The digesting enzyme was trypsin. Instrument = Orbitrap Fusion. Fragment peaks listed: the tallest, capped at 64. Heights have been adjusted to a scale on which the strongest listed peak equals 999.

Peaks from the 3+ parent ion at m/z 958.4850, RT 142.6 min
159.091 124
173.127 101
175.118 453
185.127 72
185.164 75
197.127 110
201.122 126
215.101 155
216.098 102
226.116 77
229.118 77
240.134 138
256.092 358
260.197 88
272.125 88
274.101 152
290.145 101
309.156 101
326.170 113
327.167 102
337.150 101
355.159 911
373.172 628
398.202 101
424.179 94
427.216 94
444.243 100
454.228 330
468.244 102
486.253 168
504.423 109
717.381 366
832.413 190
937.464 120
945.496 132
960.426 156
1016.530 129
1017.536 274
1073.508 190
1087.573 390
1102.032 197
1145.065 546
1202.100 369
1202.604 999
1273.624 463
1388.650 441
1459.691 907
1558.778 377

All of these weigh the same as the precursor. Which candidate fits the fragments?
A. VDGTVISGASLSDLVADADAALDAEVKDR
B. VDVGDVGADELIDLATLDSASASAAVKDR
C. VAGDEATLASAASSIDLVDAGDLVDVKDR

A

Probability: 99%
Matched peaks: 1202.604: b13; 355.159: b4-H2O; 1459.691: y14; 373.172: b4; 1145.065: y23 2+; 1273.624: y12; 175.118: y1; 1388.650: y13; 1087.573: b12; 1558.778: y15; 717.381: y6; 256.092: internal DGT-H2O; 454.228: b5-H2O; 832.413: y7; 215.101: b2; 274.101: internal DGT; 945.496: y8; 1016.530: y9; 201.122: internal TV; 937.464: y18 2+; 216.098: internal SGA; 173.127: internal TV-CO; 290.145: y2; 272.125: b3; 229.118: internal DL; 185.127: internal AL